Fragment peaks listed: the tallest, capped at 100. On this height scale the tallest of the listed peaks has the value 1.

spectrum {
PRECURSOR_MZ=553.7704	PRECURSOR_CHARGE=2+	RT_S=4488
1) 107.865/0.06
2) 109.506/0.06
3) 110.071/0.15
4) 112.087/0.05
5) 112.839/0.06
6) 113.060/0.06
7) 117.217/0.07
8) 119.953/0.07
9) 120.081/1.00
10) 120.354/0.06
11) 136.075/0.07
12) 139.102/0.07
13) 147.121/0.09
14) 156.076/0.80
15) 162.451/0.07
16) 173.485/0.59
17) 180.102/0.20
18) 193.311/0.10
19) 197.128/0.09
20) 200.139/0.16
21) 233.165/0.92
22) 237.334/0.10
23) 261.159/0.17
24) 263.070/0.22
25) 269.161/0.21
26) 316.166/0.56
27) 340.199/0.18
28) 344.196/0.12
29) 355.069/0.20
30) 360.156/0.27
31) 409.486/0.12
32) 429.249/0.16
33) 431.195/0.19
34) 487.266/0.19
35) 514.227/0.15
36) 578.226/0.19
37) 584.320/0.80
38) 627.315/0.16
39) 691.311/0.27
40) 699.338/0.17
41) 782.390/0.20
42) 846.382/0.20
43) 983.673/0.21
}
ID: FLM(+15.99)DPFAIH (0.99)
Modified residues: oxidation on M3
Formula: C53H75N11O13S
Calculated monoisotopic mass: 1105.5267 Da
Mass error: -0.4 ppm
Matched intensity: 66%
Bonds covered: 7 of 8
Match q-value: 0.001
Source protein: Myeloid leukemia factor 2 (MLF2, Q15773)
Taxon: Homo sapiens
Fragment ions: 156.076 = y1 | 269.161 = y2 | 340.199 = y3 | 487.266 = y4 | 584.320 = y5 | 699.338 = y6 | 846.382 = y7 | 261.159 = b2 | 782.390 = y7-64 | 344.196 = b3-64 | 233.165 = a2 | 263.070 = int M(+15.99)D | 316.166 = int PFA | 360.156 = int DPF | 429.249 = int PFAI | 431.195 = int DPFA | 110.071 = immonium H | 120.081 = immonium F

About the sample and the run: Biological source: Homo sapiens. Sample details: run type: fraction series; strain: SK-N-MC expressing HLA-A*02:01; material: cells; health: Ewing sarcoma; treatment: untreated; extract: HLA class I peptides (bb7.2 immunoprecipitation); fraction: 7. Digestion enzyme: none used. Data acquired on Orbitrap Fusion.